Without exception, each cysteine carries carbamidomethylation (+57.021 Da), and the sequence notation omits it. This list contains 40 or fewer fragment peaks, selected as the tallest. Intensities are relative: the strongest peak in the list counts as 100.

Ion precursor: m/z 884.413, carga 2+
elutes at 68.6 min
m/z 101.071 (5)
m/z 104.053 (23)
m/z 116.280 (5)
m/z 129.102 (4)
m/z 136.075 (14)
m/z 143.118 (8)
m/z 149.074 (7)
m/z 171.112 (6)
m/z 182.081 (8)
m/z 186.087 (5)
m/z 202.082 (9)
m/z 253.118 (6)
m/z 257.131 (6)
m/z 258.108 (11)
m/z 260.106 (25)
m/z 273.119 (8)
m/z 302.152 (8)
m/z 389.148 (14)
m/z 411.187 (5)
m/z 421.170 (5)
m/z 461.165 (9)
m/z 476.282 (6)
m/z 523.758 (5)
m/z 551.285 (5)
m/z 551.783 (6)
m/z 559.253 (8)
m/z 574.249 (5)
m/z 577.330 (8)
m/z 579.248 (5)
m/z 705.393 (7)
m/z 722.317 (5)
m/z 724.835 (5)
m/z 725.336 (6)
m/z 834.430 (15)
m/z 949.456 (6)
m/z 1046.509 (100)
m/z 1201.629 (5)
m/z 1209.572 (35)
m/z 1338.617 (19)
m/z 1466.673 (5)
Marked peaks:
imm. Q	101.071
imm. M	104.053
imm. Y	136.075
a2	143.118
b2	171.112
int(QE)	258.108
int(MQ)	260.106
b3	302.152
int(MQE)	389.148
int(QEY)	421.170
y4	476.282
y9^2	523.758
b5	559.253
y5	577.330
y6	705.393
b6	722.317
y12-H2O^2	724.835
y12-H2O^2 iso1	725.336
y7	834.430
y8	949.456
y9	1046.509
y10	1209.572
y11	1338.617
y12	1466.673
Ranked matches:
1. GLMQEYPDEQTSRTL: 99%
PTMs: none
Elemental formula: C74H118N20O28S
Matched intensity: 78%
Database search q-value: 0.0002
Protein match: Ras/Rap GTPase-activating protein SynGAP (SYNGAP1, Q96PV0)
Position in protein: 609-623
Protein's organism: Homo sapiens
Order taken from the database: G1-L2, S12-L15

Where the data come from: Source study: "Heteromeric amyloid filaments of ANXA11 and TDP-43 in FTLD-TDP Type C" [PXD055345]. The sample was obtained from Homo sapiens. Recorded for this sample: material: prefrontal cortex, sarkosyl-insoluble filament extract; clinical group: FTLD-TDP type C; extract: sarkosyl-insoluble, chymotrypsin digest; fraction: 1. Digestion enzyme: chymotrypsin. Fragment spectra were generated by HCD and measured on Q Exactive Plus.